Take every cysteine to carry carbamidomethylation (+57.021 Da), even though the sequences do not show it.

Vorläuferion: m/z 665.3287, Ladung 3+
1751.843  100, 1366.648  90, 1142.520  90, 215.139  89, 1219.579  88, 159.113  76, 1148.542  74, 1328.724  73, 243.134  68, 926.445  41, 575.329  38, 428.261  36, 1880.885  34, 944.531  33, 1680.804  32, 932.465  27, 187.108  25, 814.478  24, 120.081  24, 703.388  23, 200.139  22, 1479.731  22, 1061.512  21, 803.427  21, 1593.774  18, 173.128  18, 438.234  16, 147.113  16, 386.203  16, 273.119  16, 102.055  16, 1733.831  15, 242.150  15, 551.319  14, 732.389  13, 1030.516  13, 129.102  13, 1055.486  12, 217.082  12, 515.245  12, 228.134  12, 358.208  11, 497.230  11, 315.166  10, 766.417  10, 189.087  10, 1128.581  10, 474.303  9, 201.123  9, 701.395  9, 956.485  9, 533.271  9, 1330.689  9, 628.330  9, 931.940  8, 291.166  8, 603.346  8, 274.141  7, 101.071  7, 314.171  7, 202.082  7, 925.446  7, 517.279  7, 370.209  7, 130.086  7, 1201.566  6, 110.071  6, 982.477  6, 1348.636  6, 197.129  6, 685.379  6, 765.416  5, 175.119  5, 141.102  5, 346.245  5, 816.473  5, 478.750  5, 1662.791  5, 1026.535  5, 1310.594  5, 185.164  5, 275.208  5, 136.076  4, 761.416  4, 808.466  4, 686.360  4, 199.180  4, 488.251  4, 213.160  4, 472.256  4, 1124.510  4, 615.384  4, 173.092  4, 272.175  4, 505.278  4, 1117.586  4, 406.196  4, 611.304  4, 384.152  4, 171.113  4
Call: LEASNLFASEEAEEQAKK, probability 0.99
Mods: none; Formula: C85H136N22O33; Mass error: +0.1 ppm; Measured neutral mass: 1992.964 Da
Peak annotations: 147.113 [y1] | 275.208 [y2] | 346.245 [y3] | 474.303 [y4] | 603.346 [y5] | 732.389 [y6] | 803.427 [y7] | 932.465 [y8] | 1061.512 [y9] | 1148.542 [y10] | 1219.579 [y11] | 1366.648 [y12] | 1479.731 [y13] | 1593.774 [y14] | 1680.804 [y15] | 1751.843 [y16] | 1880.885 [y17] | 243.134 [b2] | 314.171 [b3] | 515.245 [b5] | 628.330 [b6] | 129.102 [y1-H2O] | 130.086 [y1-NH3] | 1201.566 [y11-H2O] | 1348.636 [y12-H2O] | 1662.791 [y15-H2O] | 1733.831 [y16-H2O] | 931.940 [y17-H2O++] | 497.230 [b5-H2O] | 611.304 [b6-NH3] | 215.139 [a2] | 189.087 [internal SE-CO] | 200.139 [internal AK] | 202.082 [internal SN] | 217.082 [internal SE] | 228.134 [internal NL] | 273.119 [internal ASN] | 315.166 [internal SNL] | 386.203 [internal ASNL] | 101.071 [immonium Q] | 102.055 [immonium E] | 120.081 [immonium F]

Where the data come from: The material is from Nicotiana benthamiana. Sample conditions: material: leaf nuclear fractions and isolated Cajal bodies; extract: fluorescence-activated sorted nuclei and particles, crosslink reversed; method: label-free, Orbitrap Exploris 480, top20 HCD; pooled peak list. Digestion protease: trypsin. Fragment peaks have been charge-reduced to 1+ wherever their charge could be determined.